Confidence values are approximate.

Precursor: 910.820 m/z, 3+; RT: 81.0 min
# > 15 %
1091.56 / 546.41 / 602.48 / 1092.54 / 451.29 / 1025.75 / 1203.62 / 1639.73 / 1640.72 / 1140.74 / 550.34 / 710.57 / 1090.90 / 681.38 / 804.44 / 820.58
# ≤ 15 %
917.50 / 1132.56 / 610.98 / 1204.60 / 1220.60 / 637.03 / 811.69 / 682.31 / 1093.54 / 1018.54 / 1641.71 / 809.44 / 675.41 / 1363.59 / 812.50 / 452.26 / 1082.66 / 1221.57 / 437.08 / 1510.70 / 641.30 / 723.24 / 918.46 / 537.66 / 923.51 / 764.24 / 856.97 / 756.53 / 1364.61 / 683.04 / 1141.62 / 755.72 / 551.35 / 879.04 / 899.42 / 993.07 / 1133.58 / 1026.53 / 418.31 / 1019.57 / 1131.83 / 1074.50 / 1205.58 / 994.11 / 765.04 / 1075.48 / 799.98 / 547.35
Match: (+304.21)-LSVAEITNAC(+57.02)FEPANQMVK(+304.21) (99%)
Molecular formula: C107[13C]14H198N26[15N]4O36S2 | Monoisotopic mass: 2729.4378 Da | Bond coverage: 15 of 18 | Order taken from the database: S2-A4, P13-A14
Fragment assignments: y7 at 1091.56, y7^2+ at 546.41, b9^2+ at 602.48, y7 isotope at 1092.54, y1 at 451.29, b16^2+ at 1025.75, b9 at 1203.62, b12 at 1639.73, b12 isotope at 1640.72, b18^2+ at 1140.74, y2 at 550.34, b17^2+ at 1090.90, y3 at 681.38, b5 at 804.44, b12^2+ at 820.58, b6 at 917.50, b8 at 1132.56, y8^2+ at 610.98, b9 isotope at 1204.60, y8 at 1220.60, b7 at 1018.54, y4 at 809.44, b4 at 675.41, b10 at 1363.59, y1 isotope at 452.26, y8 isotope at 1221.57, b11 at 1510.70, b6 isotope at 918.46, y5 at 923.51, y10^2+ at 764.24, y12^2+ at 856.97, b10 isotope at 1364.61, y2 isotope at 551.35, b8 isotope at 1133.58, b1 at 418.31, y7-NH3 at 1074.50, y11^2+ at 799.98

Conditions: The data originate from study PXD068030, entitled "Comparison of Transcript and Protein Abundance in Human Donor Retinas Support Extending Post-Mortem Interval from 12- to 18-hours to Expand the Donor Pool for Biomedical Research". The sample analysed here came from Homo sapiens. Sample conditions: material: retina (macular punch inferior to fovea); mixed in multiplex: post-mortem interval 12 h and 18 h, 7 donors; fraction: high pH fraction 31% acetonitrile. Peptides were generated by digestion with trypsin. Instrument: Orbitrap Eclipse, CID. Fragment tolerance: 0.5 m/z.